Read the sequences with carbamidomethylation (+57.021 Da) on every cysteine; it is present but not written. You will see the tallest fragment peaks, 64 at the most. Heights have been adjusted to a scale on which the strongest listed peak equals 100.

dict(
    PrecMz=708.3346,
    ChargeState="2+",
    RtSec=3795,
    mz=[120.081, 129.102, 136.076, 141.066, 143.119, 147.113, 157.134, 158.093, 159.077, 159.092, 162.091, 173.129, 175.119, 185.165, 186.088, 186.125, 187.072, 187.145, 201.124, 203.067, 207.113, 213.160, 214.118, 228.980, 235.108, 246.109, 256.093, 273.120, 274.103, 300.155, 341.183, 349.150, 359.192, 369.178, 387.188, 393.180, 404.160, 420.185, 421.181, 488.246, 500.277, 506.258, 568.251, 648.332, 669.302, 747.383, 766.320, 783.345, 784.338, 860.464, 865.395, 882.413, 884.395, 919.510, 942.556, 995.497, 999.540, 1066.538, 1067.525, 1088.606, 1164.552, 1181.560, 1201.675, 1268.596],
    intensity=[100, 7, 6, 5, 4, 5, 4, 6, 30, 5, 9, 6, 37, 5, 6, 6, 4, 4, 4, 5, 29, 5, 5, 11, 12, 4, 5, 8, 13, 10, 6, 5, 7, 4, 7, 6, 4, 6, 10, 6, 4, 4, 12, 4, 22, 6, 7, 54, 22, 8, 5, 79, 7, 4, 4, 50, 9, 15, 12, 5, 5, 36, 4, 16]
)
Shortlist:
- FSN[+0.9840]AIVNTFMDR	strong
Molecular formula: C62H94N16O20S | Mass error: -0.3 ppm | Share of listed intensity explained: 67% | Bonds covered: 9 of 11 | Observed mass: 1414.655 Da | Order not shown by the fragments: A4-I5, M10-D11
Peak identities: imm(F) 120.081 | y1-NH3 158.093 | internal N[+0.9840]A-CO 159.077 | y1 175.119 | internal IV-CO 185.165 | internal VN-CO 186.125 | internal N[+0.9840]A 187.072 | internal SN[+0.9840] 203.067 | a2 207.113 | internal IV 213.160 | internal VN 214.118 | b2 235.108 | internal SN[+0.9840]A-H2O 256.093 | y2-NH3 273.120 | internal SN[+0.9840]A 274.103 | internal N[+0.9840]AI 300.155 | internal SN[+0.9840]AI 387.188 | y3-NH3 404.160 | y3 421.181 | y4 568.251 | y5 669.302 | y6-NH3 766.320 | y6 783.345 | y7-NH3 865.395 | y7 882.413 | y9 1066.538 | y10 1181.560 | y11 1268.596

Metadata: Recorded for this sample: organism: Metallosphaera javensis; material: whole cells; treatment: none (host monoculture). Proteins were proteolysed with trypsin. Note that the data were acquired on Orbitrap Exploris 480 with HCD fragmentation.